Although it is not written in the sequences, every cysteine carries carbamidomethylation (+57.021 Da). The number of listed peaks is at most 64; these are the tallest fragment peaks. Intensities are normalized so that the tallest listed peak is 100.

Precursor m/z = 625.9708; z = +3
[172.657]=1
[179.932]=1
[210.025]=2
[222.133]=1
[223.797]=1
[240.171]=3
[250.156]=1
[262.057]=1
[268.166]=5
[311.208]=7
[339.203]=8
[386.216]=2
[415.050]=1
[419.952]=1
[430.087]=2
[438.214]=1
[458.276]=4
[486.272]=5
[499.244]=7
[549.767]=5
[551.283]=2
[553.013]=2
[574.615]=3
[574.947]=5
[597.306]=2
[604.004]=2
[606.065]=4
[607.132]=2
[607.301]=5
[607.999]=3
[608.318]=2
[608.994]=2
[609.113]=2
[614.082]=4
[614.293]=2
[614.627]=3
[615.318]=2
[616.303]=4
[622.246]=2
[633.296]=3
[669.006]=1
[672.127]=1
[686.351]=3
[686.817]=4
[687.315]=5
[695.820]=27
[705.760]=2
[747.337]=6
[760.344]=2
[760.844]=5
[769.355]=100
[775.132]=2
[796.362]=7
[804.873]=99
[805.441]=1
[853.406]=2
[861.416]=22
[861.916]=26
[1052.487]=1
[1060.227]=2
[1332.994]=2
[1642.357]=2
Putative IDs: {"GPIAFEYTHINNNTER": "very high, 99%"}
Calculated mass: 1874.8911 Da; Share of listed intensity explained: 83%; Bonds covered: 9 of 15; Residues whose order the peaks leave open: G1-P2, H9-I10, N12-R16
Labelled peaks:
- 633.296: y5
- 747.337: y6
- 499.244: y8++
- 549.767: y9++
- 695.820: y11++
- 769.355: y12++
- 804.873: y13++
- 861.416: y14++
- 574.615: y14+++
- 268.166: b3
- 339.203: b4
- 486.272: b5
- 615.318: b6
- 686.817: y11-H2O++
- 760.344: y12-H2O++
- 760.844: y12-NH3++
- 796.362: y13-NH3++
- 250.156: b3-H2O
- 597.306: b6-H2O
- 240.171: a3
- 311.208: a4
- 458.276: a5
- 574.947: y14+++ isotope
- 687.315: y11-H2O++ isotope
- 861.916: y14++ isotope

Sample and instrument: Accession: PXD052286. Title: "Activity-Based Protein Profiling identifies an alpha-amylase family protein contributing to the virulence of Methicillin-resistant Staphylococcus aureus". Sample organism: Staphylococcus aureus. Conditions of this sample: strain: USA300 JE2; material: cells; medium: tryptic soy agar with 100 mM MgCl2; time: 24 h growth; extract: streptavidin enrichment of probe-labelled proteins. Proteins were digested with trypsin. The measurements used LTQ Orbitrap as the mass spectrometer and CID for fragmentation.